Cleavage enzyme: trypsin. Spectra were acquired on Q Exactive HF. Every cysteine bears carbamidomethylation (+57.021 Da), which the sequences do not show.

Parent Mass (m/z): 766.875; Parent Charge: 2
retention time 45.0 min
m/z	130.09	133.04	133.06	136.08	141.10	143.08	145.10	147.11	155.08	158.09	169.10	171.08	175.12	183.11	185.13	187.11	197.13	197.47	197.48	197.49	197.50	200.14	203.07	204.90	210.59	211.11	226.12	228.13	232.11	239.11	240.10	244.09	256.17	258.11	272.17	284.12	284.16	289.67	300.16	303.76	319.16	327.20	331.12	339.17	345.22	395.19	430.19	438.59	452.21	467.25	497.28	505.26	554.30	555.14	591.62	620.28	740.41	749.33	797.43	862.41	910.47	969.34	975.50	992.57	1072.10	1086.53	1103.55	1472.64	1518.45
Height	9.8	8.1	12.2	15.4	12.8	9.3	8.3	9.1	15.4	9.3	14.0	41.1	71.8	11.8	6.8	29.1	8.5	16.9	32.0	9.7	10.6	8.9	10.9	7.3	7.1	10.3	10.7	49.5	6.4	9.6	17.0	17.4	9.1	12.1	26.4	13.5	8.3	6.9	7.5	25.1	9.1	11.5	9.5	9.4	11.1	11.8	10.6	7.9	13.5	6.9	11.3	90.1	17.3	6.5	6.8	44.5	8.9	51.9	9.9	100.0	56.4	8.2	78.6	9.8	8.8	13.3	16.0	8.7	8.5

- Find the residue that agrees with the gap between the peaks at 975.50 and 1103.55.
  Observed difference: 128.05. Matching residue: glutamine (Q). Residue mass: 128.06.

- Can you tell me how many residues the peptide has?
  Number of residues: 13.

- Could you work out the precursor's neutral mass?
  Mass (neutral) 1531.735 Da, computed as (m/z − 1.00728) × 2.

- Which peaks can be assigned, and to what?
  y1 175.12, y3 345.22, y4 505.26, y5 620.28, y6 749.33, y7 862.41, y8 975.50, y9 1103.55, b2 187.11, b4 430.19, y1-NH3 158.09, y9-NH3 1086.53, b2-H2O 169.10, b3-H2O 284.12, SD internal 203.07, DQ internal 244.09, SDQ internal 331.12, Imm-C(cam) 133.04

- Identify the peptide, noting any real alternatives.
  VSDQQLLEDCGIR (confident, 99%)

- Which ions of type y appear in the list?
  y1, y3, y4, y5, y6, y7, y8 and y9.

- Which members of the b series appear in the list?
  b2 and b4.

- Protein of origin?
  NAD(+) hydrolase SARM1 (SARM1, A0A3Q2IMC8), residues 670 to 682.

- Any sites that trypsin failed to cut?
  Zero.